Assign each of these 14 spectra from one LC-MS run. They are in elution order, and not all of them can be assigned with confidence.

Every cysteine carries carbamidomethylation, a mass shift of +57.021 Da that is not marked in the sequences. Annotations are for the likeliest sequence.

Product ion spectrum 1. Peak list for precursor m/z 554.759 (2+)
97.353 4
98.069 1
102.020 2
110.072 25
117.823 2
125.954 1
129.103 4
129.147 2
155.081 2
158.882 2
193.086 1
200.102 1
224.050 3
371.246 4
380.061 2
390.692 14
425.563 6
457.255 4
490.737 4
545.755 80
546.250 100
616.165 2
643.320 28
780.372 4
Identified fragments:
y4	457.255
y6 +GE	643.320
y7 +H	780.372
y7 2+	390.692
y9 2+ +AE	490.737
b2 +QA	200.102
p-H2O 2+	545.755
p-NH3 2+	546.250
immonium H	110.072
Top candidate: QAEHGENAPR (very high, 98%)
Backbone bonds with an ion: 5 of 9 | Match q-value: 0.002 | Species: Pseudomonas putida

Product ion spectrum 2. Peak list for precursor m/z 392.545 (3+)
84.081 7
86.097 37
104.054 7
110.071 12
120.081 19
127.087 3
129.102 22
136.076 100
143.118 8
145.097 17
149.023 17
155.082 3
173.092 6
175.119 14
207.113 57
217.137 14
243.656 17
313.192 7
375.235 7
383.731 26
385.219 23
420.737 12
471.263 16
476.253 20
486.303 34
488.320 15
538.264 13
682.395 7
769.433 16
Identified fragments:
y1 +R	175.119
y3 +LS	375.235
y4 +L	488.320
y5 2+ +H	313.192
y6 +G	682.395
y7 +S	769.433
y7 2+	385.219
y8 2+ +A	420.737
y9 2+ +T	471.263
a2	207.113
TA-CO internal	145.097
TA-H2O internal	155.082
TA internal	173.092
immonium L/I	86.097
immonium H	110.071
immonium Y	136.076
Top candidate: AYTASGHLLSR (very high, 99%)
Backbone bonds with an ion: 8 of 10 | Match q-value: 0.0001 | Species: Pseudomonas putida

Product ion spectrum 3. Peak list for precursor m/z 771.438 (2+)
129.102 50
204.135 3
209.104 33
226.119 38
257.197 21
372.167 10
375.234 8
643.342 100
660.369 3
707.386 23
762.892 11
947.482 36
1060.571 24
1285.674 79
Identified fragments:
y3 +ISR	375.234
y6 +GLD	660.369
y9 +SAE	947.482
y10 +I	1060.571
y12 +PQ	1285.674
y12 2+	643.342
y13 2+ +K	707.386
b2 +KK	257.197
PQ internal	226.119
Top candidate: KKPQISAEGLDISR (high, 90%)
Backbone bonds with an ion: 6 of 13 | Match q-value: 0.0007 | Species: Pseudomonas putida

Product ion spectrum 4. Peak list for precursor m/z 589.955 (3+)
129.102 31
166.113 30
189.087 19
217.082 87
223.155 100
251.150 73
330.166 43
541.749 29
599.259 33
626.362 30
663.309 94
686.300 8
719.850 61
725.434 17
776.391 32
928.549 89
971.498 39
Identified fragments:
y2 2+ +RR	166.113
y9 2+	541.749
y10 2+ +D	599.259
y11 2+ +K	663.309
y12 2+ +I	719.850
y13 2+ +L	776.391
b2 +SE	217.082
b3 +L	330.166
a2	189.087
Top candidate: SELIKDAETYGDDRR (high, 90%)
Backbone bonds with an ion: 6 of 14 | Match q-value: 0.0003 | Species: Pseudomonas putida

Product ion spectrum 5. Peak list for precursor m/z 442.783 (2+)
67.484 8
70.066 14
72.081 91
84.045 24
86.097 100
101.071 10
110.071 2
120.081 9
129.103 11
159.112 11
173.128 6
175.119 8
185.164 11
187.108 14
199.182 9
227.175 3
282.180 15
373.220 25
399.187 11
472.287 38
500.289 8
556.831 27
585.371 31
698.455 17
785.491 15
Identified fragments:
y1 +R	175.119
y3 +PT	373.220
y4 +V	472.287
y5 +I	585.371
y6 +L	698.455
y7 +S	785.491
b2 +VS	187.108
b3-H2O	282.180
a2	159.112
LI-CO internal	199.182
LI internal	227.175
immonium P	70.066
immonium V	72.081
immonium L/I	86.097
Top candidate: VSLIVPTR (very high, 99%)
Backbone bonds with an ion: 6 of 7 | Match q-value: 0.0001 | Species: Pseudomonas putida

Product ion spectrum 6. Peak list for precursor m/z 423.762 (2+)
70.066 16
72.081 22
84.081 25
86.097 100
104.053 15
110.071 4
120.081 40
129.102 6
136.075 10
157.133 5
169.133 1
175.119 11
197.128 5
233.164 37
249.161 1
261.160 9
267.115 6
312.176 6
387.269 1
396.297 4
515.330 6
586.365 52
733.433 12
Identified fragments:
y1 +R	175.119
y3 +VL	387.269
y4 +Q	515.330
y5 +A	586.365
y6 +F	733.433
b2 +LF	261.160
a2	233.164
immonium V	72.081
immonium L/I	86.097
immonium F	120.081
Top candidate: LFAQVLR (very high, 99%)
Backbone bonds with an ion: 5 of 6 | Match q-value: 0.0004 | Species: Pseudomonas putida

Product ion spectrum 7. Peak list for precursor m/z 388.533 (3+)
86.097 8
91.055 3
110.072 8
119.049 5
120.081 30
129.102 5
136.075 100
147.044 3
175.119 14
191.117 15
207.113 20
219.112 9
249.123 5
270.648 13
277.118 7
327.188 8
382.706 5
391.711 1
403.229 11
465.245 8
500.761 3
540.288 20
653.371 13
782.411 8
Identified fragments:
y1 +R	175.119
y3 +LD	403.229
y4 +H	540.288
y4 2+	270.648
y5 +L	653.371
y5 2+	327.188
y6 +E	782.411
y6 2+	391.711
y7 2+ +F	465.245
y8 2+ +A	500.761
y6-H2O 2+	382.706
a2	207.113
AF-CO internal	191.117
AF internal	219.112
FE-CO internal	249.123
FE internal	277.118
immonium L/I	86.097
immonium H	110.072
immonium F	120.081
immonium Y	136.075
Top candidate: YAFELHLDR (very high, 99%)
Backbone bonds with an ion: 7 of 8 | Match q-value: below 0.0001 | Species: Pseudomonas putida

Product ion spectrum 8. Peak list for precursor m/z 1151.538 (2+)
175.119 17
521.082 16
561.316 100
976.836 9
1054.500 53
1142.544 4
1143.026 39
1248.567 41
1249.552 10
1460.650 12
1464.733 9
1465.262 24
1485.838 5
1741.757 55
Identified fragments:
y1 +R	175.119
y5	561.316
y10	1248.567
y12 +PD	1460.650
b9	1054.500
b14	1741.757
p-NH3 2+	1143.026
Top candidate: AVQNSWRPDEWQEDAALMR (low, 60%)

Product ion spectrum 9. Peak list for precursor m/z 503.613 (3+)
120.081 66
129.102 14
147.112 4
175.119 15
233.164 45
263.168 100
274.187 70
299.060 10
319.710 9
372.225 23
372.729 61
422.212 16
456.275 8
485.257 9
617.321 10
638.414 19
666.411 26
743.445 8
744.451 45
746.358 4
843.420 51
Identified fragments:
y1 +R	175.119
y2 +V	274.187
y5 +DLD	617.321
y6 +E	746.358
y7 +P	843.420
y7 2+	422.212
b3 +LRW	456.275
b5 +PI	666.411
a5	638.414
Top candidate: LRWPIPEDLDVR (very high, 99%)
Backbone bonds with an ion: 6 of 11 | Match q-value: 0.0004 | Species: Pseudomonas putida

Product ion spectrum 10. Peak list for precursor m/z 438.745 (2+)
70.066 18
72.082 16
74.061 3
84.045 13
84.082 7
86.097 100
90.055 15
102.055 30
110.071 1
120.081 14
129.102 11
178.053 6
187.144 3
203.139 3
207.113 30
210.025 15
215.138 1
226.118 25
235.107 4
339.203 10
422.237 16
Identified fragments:
y1 +A	90.055
y2 +I	203.139
b2 +SF	235.107
a2	207.113
LT-CO internal	187.144
LT internal	215.138
PQ internal	226.118
PQL internal	339.203
immonium P	70.066
immonium T	74.061
immonium Q-NH3	84.045
immonium L/I	86.097
immonium F	120.081
Top candidate: SFPQLTIA (high, 85%)
Backbone bonds with an ion: 3 of 7 | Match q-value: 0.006 | Species: Pseudomonas putida

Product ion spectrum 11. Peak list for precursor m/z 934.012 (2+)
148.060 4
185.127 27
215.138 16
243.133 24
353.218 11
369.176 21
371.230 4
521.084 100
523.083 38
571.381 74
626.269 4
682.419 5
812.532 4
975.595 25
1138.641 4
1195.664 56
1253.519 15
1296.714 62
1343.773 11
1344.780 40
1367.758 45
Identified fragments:
y5	571.381
y7 +IQ	812.532
y8 +Y	975.595
y9 +Y	1138.641
y10 +G	1195.664
y11 +T	1296.714
y12 +A	1367.758
b2 +LE	243.133
y6-NH3	682.419
b4-H2O	369.176
a2	215.138
LA internal	185.127
Top candidate: LEGSLATGYYIQPTLLK (very high, 99%)
Backbone bonds with an ion: 8 of 16 | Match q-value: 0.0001 | Species: Pseudomonas putida

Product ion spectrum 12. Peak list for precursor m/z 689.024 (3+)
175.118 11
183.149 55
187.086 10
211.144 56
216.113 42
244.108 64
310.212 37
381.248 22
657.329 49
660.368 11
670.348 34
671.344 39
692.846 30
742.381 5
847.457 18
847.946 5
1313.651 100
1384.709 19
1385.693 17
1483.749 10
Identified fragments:
y1 +R	175.118
y10	1313.651
y10 2+	657.329
y11 +A	1384.709
y11 2+	692.846
y12 +V	1483.749
y12 2+	742.381
y14 2+ +PI	847.457
b2 +GW	244.108
a2	216.113
PI-CO internal	183.149
PI internal	211.144
PIV internal	310.212
PIVA internal	381.248
Top candidate: GWQPIVAPEMEFYLTKR (high, 90%)
Backbone bonds with an ion: 6 of 16 | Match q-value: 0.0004

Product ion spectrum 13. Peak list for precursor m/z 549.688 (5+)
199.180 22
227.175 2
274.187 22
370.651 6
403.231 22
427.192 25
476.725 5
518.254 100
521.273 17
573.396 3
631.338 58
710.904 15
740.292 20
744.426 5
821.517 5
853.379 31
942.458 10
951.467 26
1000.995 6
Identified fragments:
y2 +VR	274.187
y3 +E	403.231
y4 +D	518.254
y5 +L	631.338
y6 +L	744.426
b6	740.292
b6 2+	370.651
b7 +L	853.379
b7 2+	427.192
b8 2+ +V	476.725
b16 2+	951.467
b17 2+ +V	1000.995
b16-H2O 2+	942.458
LL-CO internal	199.180
LL internal	227.175
Top candidate: RHDSDELVTTFELKTEVLLDEVR (high, 90%)
Backbone bonds with an ion: 9 of 22 | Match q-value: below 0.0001 | Species: Pseudomonas putida

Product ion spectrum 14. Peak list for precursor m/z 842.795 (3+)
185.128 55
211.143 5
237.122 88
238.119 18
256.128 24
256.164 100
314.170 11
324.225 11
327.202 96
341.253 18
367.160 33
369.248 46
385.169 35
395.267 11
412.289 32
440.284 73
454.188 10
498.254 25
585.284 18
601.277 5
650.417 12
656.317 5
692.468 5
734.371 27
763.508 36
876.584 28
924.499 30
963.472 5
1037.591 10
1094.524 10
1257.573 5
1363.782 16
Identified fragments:
y2 +FA	237.122
y7	734.371
y10 +AAS	963.472
b2 +LA	185.128
b3 +A	256.164
b4 +L	369.248
b5 +A	440.284
b7 +PL	650.417
b8 +L	763.508
b9 +L	876.584
b14	1363.782
a4	341.253
a5	412.289
PL internal	211.143
ASP-H2O internal	238.119
ASP internal	256.128
PLL internal	324.225
AALA internal	327.202
PASE internal	385.169
PASEL internal	498.254
Top candidate: LAALAPLLLSAAEELSAASPASELFA (high, 90%)
Backbone bonds with an ion: 11 of 25 | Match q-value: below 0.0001 | Species: Pseudomonas putida

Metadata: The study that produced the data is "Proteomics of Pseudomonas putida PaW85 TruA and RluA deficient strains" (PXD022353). The sample under study is from Pseudomonas putida KT2440. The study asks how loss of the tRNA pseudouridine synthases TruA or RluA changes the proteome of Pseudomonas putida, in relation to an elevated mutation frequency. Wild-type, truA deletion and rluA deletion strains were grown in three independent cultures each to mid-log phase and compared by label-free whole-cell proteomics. Experimental condition: strain: PaW85 (KT2440 isogenic); material: whole cells; genotype: wild type; medium: M9 glucose + casamino acids; time: mid-log phase. Proteolysis was carried out with trypsin. Spectra were acquired on LTQ Orbitrap XL.